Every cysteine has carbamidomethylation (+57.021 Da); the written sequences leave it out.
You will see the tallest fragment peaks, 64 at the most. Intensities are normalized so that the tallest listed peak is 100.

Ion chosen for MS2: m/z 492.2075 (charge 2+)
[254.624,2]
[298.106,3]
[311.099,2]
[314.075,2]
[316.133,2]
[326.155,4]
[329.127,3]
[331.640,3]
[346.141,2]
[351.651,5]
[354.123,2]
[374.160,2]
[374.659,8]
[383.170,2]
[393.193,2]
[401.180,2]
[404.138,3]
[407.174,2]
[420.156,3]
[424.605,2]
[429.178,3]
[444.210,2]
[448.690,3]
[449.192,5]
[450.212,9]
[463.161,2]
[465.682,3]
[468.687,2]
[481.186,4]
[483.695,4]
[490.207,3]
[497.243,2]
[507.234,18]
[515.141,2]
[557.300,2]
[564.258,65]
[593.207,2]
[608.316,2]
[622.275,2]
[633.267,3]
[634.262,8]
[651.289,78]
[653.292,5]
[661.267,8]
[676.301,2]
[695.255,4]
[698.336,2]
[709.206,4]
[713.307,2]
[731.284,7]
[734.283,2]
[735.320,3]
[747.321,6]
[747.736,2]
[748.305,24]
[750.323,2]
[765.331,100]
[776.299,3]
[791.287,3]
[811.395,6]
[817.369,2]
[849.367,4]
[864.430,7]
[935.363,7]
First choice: SMNSGGGSMR (prob. 0.99)
Mods: none; Molecular formula: C35H62N14O15S2; Calculated monoisotopic mass: 982.3960 Da; Precursor mass error: +4.5 ppm; Intensity explained: 70%; Backbone bonds with an ion: 7 of 9; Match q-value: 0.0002; Neutral mass: 982.400 Da; Stretches of unproven order: S8-R10
Fragment matches: 374.160 [y8-18^2+]; 374.659 [y8-17^2+]; 383.170 [y8^2+]; 393.193 [y3]; 420.156 [b4]; 448.690 [y9^2+]; 450.212 [y4]; 483.695 [prec-17^2+]; 490.207 [y5-17]; 507.234 [y5]; 564.258 [y6]; 634.262 [y7-17]; 651.289 [y7]; 747.321 [y8-18]; 748.305 [y8-17]; 765.331 [y8]; 791.287 [b9-18]

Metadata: The sample is from Flavobacterium johnsoniae. Proteolytic enzyme: trypsin. Run on timsTOF Pro.